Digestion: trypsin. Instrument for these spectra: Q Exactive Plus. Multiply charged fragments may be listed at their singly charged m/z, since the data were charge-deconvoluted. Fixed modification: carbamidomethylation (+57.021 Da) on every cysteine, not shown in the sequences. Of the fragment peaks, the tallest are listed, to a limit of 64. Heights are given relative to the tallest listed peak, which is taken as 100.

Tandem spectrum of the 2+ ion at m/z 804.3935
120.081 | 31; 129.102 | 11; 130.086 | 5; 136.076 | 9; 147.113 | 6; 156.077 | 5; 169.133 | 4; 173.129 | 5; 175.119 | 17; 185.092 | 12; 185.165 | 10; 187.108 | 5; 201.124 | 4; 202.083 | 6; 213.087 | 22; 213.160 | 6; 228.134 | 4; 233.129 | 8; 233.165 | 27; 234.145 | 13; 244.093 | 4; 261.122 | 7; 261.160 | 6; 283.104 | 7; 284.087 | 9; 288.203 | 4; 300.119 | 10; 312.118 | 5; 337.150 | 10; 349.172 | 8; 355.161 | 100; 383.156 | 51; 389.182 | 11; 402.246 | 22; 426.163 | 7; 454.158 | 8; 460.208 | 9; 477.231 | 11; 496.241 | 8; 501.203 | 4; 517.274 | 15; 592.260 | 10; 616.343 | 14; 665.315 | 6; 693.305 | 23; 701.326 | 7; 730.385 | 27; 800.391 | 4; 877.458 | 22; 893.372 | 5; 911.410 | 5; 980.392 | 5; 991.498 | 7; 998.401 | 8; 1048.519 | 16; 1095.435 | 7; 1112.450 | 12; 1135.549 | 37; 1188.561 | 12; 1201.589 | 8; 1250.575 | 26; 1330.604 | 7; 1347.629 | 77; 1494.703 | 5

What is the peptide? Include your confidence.
  IFPDSGNFNVDNIR, secure

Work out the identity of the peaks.
* 175.119 = y1
* 288.203 = y2
* 402.246 = y3
* 517.274 = y4
* 616.343 = y5
* 730.385 = y6
* 877.458 = y7
* 991.498 = y8
* 1048.519 = y9
* 1135.549 = y10
* 1250.575 = y11
* 1347.629 = y12
* 1494.703 = y13
* 261.160 = b2
* 1330.604 = y12-NH3
* 665.315 = y12-H2O²⁺
* 233.165 = a2
* 185.092 = int. PD-CO
* 213.087 = int. PD
* 228.134 = int. NI
* 300.119 = int. PDS
* 120.081 = imm F

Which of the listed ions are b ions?
b2.

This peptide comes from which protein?
T-complex protein 1 subunit theta (Cct8, P42932), residues 190 to 203.

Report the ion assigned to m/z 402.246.
The ion y3 gives the peak at m/z 402.246; it corresponds to the last 3 residues (NIR), charge 1+.

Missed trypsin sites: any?
No missed cleavages.